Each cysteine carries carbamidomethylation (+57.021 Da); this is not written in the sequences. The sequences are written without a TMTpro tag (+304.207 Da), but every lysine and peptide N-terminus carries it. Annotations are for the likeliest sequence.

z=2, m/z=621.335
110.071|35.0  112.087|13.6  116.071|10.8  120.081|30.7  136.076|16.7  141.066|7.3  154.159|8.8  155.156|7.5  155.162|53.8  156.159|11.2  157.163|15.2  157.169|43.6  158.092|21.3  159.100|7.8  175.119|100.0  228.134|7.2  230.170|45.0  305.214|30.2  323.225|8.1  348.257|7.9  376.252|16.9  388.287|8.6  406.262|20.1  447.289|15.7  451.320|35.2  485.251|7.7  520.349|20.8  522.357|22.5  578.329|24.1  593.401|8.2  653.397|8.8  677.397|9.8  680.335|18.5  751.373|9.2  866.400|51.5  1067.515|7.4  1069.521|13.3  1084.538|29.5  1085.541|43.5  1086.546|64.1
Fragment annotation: 112.087 R-NH3 immonium; 120.081 F immonium; 158.092 y1-NH3; 175.119 y1; 305.214 intact tag; 348.257 a1; 376.252 b1; 447.289 b2; 578.329 b3; 677.397 b4
Ranking:
#1 AAMVQFDR: 98%
Calculated mass: 1240.6559 Da | Explained intensity: 29% | Cleavages seen: 5 of 7 | Protein match: Conserved oligomeric Golgi complex subunit 6 (COG6, Q9Y2V7) | Residues: 580-587

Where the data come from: The sample was obtained from Homo sapiens. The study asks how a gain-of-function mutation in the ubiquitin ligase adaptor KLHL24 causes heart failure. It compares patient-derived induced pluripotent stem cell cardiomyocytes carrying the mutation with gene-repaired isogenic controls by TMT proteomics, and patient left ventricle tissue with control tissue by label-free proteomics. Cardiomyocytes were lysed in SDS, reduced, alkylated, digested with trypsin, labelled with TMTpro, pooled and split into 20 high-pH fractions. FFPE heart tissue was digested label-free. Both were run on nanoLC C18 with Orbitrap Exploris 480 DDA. enzyme=trypsin. Instrument = Orbitrap Exploris 480; fragmentation = HCD.